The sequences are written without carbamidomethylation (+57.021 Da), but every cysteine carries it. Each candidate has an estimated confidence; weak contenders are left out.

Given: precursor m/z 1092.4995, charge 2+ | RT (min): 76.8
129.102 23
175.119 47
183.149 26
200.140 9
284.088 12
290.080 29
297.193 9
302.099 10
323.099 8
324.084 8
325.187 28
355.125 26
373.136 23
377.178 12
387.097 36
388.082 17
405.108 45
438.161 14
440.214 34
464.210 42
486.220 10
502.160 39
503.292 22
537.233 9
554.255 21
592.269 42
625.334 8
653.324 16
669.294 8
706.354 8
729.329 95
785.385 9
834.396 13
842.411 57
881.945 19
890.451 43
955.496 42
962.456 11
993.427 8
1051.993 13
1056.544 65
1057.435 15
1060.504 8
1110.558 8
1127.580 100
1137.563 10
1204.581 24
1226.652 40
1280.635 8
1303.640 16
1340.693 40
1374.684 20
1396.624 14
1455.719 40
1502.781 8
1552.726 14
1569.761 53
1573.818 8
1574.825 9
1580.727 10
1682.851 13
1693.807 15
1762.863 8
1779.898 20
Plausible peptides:
* (carb)-N(deam)MDPLNDNVATLLHQSSDR [firm]
Mods: carbamylation on the N-terminus and deamidation on N1; Theoretical neutral mass: 2182.9913 Da; Precursor error: -3.1 ppm; Share of listed intensity explained: 72%; Protein's organism: Homo sapiens; Neutral mass: 2182.984 Da; Order not fixed by the main ion series: N1-M2, S17-D18
Peak assignments: 175.12 -> y1; 290.08 -> b2; 325.19 -> internal PLN; 377.18 -> y3; 387.10 -> b3-H2O; 388.08 -> b3-NH3; 405.11 -> b3; 440.21 -> internal DPLN; 464.21 -> y4; 502.16 -> b4; 554.26 -> internal PLNDN; 592.27 -> y5; 653.32 -> internal PLNDNV; 729.33 -> y6; 785.39 -> y14(2+); 842.41 -> y7; 881.95 -> y16-NH3(2+); 890.45 -> y16(2+); 955.50 -> y8; 1056.54 -> y9; 1057.44 -> b9; 1110.56 -> y10-NH3; 1127.58 -> y10; 1226.65 -> y11; 1340.69 -> y12; 1455.72 -> y13; 1552.73 -> y14-NH3; 1569.76 -> y14; 1682.85 -> y15; 1762.86 -> y16-NH3; 1779.90 -> y16

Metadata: The sample under study is from Homo sapiens. Experimental condition: clinical group: histologically normal; time: fetal; material: gut; extract: basic reversed-phase peptide fractionation; method: basic reversed-phase fractionation, LTQ Orbitrap Elite; fraction: 23. The peptides come from proteins digested with trypsin. Fragmentation method: HCD.